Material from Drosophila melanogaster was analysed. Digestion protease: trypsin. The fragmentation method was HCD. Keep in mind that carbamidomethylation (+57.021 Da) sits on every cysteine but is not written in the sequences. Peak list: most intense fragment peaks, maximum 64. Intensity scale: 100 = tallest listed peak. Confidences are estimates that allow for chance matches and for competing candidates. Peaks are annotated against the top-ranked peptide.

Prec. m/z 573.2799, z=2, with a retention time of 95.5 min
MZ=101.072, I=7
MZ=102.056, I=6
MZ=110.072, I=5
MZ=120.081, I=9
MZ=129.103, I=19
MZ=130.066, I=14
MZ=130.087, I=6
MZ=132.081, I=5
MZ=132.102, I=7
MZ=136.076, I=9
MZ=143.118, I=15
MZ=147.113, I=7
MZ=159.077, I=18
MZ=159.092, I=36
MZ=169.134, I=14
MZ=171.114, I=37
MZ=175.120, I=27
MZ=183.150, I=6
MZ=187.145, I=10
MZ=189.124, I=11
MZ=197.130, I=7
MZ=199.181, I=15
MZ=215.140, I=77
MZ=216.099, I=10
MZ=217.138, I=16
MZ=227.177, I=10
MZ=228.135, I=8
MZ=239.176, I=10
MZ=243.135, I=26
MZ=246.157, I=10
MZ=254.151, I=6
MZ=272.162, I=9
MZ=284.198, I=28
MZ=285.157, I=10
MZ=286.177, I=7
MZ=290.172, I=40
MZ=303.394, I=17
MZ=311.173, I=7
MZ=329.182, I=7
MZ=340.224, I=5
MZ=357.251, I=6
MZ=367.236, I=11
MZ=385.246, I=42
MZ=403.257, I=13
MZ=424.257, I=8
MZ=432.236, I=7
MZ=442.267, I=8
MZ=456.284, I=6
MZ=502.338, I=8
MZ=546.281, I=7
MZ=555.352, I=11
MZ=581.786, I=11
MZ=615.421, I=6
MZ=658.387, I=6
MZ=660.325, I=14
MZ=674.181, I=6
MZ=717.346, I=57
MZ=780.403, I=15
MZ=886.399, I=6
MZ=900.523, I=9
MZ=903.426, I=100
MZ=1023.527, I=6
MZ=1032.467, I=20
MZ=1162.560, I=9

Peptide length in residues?
It has 9 residues.

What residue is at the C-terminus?
Arginine, written R.

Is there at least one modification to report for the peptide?
Nope.

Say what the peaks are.
y1 = 175.120, y2 = 246.157, y3 = 432.236, y4 = 546.281, y5 = 660.325, y6 = 717.346, y7 = 903.426, y8 = 1032.467, b2 = 243.135, y7-NH3 = 886.399, a2 = 215.140, Imm-E = 102.056, Imm-W = 159.092

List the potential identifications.
1) IEWGNNWAR - high, 99%

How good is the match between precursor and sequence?
The m/z calculates to 573.2780, so the error is +3.4 ppm.

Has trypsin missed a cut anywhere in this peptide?
Missed sites: 0.

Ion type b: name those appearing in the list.
b2.

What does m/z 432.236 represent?
At m/z 432.236 the ion is y3, which denotes the last 3 residues (WAR), charge 1+.